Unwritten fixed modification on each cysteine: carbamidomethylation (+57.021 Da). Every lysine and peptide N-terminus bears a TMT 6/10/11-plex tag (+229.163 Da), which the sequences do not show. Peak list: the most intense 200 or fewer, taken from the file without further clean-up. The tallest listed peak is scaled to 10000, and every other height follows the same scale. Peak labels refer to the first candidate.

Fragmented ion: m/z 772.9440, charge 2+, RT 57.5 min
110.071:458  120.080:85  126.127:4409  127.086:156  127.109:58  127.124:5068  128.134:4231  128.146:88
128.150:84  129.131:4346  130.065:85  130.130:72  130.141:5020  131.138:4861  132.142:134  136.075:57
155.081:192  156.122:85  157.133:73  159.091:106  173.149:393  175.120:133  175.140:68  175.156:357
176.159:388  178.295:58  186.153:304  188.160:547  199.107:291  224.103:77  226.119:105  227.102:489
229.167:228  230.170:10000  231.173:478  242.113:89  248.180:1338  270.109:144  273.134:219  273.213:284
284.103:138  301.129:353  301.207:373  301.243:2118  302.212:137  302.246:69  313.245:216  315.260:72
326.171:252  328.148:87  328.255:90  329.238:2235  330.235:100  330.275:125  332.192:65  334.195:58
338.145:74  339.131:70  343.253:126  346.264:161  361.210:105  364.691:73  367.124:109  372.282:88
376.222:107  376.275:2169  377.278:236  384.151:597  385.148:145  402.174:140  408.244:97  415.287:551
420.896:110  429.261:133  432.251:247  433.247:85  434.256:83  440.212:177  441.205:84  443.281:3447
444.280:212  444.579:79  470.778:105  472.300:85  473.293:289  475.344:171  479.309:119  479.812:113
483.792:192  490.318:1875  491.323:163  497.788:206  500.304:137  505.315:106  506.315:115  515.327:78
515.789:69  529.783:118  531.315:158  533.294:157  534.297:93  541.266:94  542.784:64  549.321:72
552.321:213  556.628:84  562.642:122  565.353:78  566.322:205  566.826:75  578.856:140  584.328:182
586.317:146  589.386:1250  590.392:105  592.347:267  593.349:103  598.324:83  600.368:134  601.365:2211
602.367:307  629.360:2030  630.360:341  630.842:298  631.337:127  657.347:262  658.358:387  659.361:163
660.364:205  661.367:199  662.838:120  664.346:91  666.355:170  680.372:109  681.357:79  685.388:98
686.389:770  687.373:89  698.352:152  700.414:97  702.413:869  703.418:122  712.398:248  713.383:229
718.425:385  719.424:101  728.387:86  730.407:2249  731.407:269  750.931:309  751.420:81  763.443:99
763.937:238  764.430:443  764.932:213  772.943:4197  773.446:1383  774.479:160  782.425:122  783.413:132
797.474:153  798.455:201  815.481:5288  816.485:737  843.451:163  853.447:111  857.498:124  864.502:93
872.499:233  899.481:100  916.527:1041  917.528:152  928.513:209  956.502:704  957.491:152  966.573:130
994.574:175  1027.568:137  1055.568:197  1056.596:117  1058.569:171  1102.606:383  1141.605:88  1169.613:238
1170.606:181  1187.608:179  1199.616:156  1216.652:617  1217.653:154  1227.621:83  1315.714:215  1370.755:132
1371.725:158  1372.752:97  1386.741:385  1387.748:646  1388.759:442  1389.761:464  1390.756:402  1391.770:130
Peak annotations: [(376.275, "y1 +K"), (490.318, "y2 +N"), (589.386, "y3 +V"), (718.425, "y4 +E"), (815.481, "y5 +P"), (408.244, "y5^2"), (916.527, "y6 +T"), (1102.606, "y7 +W"), (1216.652, "y8 +N"), (329.238, "b1 +V"), (443.281, "b2 +N"), (629.360, "b3 +W"), (730.407, "b4 +T"), (956.502, "b6 +PE"), (1055.568, "b7 +V"), (1169.613, "b8 +N"), (473.293, "y2-17"), (700.414, "y4-18"), (797.474, "y5-18"), (798.455, "y5-17"), (1199.616, "y8-17"), (712.398, "b4-18"), (713.383, "b4-17"), (301.243, "a1"), (415.287, "a2"), (601.365, "a3"), (702.413, "a4"), (928.513, "a6"), (763.937, "precursor-18^2"), (764.430, "precursor-17^2"), (772.943, "precursor^2"), (199.107, "internal-TP"), (227.102, "internal-PE"), (273.134, "internal-NW-28"), (301.129, "internal-NW"), (326.171, "internal-PEV"), (328.148, "internal-TPE"), (402.174, "internal-NWT"), (440.212, "internal-PEVN"), (159.091, "immonium W"), (230.170, "cleaved tag"), (126.127, "reporter ion"), (127.124, "reporter ion"), (128.134, "reporter ion"), (129.131, "reporter ion"), (130.130, "reporter ion"), (130.141, "reporter ion"), (131.138, "reporter ion"), (132.142, "reporter ion iso1"), (231.173, "cleaved tag iso1"), (302.246, "a1 iso1"), (377.278, "y1 iso1"), (491.323, "y2 iso1"), (590.392, "y3 iso1"), (602.367, "a3 iso1"), (630.360, "b3 iso1"), (703.418, "a4 iso1"), (719.424, "y4 iso1"), (731.407, "b4 iso1"), (764.932, "precursor-17^2 iso1"), (773.446, "precursor^2 iso1"), (816.485, "y5 iso1"), (917.528, "y6 iso1"), (1217.653, "y8 iso1")]
Proposed sequence: VNWTPEVNK
Match confidence: very strong
Elemental formula: C65[13C]8H115N15[15N]2O19
Calculated mass: 1543.8764 Da
Error: -1.9 ppm
Intensity explained: 77%
Backbone bonds with an ion: 8 of 8
Protein: Structural maintenance of chromosomes flexible hinge domain-containing protein 1 (Smchd1, Q6P5D8)
Position in protein: 1094-1102
Residues the ladder does not order: none

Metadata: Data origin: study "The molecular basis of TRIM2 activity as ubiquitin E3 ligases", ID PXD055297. Species in the dataset: Homo sapiens and Mus musculus. Sample details: method: TMT isobaric labelling, high pH reversed-phase fractionation, nanoLC-MS/MS DDA; fraction: fraction 3. Protein cleavage by trypsin. Fragmentation method: HCD.